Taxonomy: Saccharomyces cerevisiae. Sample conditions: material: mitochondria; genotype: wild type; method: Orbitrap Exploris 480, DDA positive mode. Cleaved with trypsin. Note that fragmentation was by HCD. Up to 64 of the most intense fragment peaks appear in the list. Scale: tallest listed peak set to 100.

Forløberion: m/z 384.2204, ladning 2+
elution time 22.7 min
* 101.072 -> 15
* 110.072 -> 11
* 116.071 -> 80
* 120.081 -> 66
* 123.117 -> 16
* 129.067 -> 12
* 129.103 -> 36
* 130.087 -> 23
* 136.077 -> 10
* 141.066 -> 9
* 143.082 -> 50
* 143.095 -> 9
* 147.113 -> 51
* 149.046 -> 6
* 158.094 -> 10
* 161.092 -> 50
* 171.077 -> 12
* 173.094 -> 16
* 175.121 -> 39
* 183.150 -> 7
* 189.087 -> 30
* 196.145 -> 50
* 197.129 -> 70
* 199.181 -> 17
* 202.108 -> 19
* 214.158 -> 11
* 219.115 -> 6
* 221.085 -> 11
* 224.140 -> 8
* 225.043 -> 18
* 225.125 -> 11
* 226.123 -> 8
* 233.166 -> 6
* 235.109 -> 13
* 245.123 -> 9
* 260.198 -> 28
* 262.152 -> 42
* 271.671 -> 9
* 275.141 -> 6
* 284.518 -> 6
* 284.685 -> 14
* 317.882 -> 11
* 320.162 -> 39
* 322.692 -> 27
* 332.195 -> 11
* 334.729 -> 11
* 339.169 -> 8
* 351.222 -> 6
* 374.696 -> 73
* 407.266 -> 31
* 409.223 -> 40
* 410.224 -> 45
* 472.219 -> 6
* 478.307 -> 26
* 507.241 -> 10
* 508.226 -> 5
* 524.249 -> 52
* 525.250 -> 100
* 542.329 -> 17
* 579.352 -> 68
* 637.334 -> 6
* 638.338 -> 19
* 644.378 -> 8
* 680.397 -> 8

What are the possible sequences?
{"STTAFLK": "firm, 99%"}

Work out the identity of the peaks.
147.113 (y(1)), 260.198 (y(2)), 407.266 (y(3)), 478.307 (y(4)), 579.352 (y(5)), 680.397 (y(6)), 189.087 (b(2)), 129.103 (y(1)-H2O), 130.087 (y(1)-NH3), 171.077 (b(2)-H2O), 161.092 (a(2)), 320.162 (internal-TAF), 332.195 (internal-AFL), 120.081 (imm F)